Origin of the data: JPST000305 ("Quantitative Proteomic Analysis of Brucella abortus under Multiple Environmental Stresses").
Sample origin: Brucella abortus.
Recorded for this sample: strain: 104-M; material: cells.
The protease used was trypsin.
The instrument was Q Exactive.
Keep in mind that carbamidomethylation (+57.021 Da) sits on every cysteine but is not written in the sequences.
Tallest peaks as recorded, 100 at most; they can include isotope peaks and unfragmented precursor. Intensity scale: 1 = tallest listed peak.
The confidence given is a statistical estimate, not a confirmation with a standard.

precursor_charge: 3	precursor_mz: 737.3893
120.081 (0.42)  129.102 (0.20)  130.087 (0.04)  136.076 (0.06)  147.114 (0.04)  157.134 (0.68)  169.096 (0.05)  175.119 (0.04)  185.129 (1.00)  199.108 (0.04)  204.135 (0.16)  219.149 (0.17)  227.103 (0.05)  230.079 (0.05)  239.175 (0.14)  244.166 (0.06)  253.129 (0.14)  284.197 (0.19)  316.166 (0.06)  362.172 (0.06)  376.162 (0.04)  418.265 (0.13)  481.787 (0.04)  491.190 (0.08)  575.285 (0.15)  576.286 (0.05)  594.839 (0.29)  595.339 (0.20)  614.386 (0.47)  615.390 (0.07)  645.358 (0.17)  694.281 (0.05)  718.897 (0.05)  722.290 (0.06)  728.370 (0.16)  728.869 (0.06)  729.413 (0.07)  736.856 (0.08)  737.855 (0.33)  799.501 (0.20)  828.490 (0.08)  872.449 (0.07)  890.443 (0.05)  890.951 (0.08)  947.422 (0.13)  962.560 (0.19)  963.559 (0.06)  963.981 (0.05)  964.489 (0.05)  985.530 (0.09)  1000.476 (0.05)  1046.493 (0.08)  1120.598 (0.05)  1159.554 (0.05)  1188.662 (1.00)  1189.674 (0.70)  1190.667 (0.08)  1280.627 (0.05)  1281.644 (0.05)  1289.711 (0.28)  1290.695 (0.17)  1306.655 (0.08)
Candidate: ALVFDNNFTPEYGKPVTLGK
Confidence: 99%
Mods: none
Error: +1.9 ppm
Matched intensity: 75%
Organism: Brucella abortus
Measured neutral mass: 2209.146 Da
Order not shown by the fragments: A1-L2, D5-N7, P10-E11, G13-K14, P15-V16, T17-L18
Interpreted peaks:
imm. F	120.081
y1-H2O	129.102
y1-NH3	130.087
imm. Y	136.076
y1	147.114
a2	157.134
b2	185.129
internal TP	199.108
y2	204.135
internal PE	227.103
internal DN	230.079
b3	284.197
internal VFD	362.172
internal NNF	376.162
y4	418.265
y9++	481.787
internal FDNN	491.190
internal PEYGK	575.285
internal PEYGK 13C	576.286
y11++	594.839
y11++ 13C	595.339
y6	614.386
y6 13C	615.390
y12++	645.358
y13++	718.897
y8	799.501
y16++	890.443
y16++ 13C	890.951
y9	962.560
y9 13C	963.559
y17++	963.981
y17++ 13C	964.489
y11	1188.662
y11 13C	1189.674
y12	1289.711